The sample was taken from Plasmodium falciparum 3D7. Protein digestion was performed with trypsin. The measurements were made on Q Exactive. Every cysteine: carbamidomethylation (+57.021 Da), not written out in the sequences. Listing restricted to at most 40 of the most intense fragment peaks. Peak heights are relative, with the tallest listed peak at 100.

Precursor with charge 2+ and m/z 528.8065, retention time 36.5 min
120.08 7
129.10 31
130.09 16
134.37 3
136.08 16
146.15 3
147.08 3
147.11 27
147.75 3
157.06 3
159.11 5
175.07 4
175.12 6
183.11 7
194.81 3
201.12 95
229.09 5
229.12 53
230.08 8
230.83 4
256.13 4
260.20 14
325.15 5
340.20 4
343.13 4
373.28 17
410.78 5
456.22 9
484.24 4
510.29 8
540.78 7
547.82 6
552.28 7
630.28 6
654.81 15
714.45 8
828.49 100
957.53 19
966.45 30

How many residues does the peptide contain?
Residues: 9.

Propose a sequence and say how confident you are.
VENNNLLLK (prob. 0.99)

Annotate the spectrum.
129.10 y1-H2O, 130.09 y1-NH3, 147.11 y1, 201.12 a2, 229.09 int. NN, 229.12 b2, 260.20 y2, 325.15 b3-H2O, 373.28 y3, 456.22 int. NNNL, 714.45 y6, 828.49 y7, 957.53 y8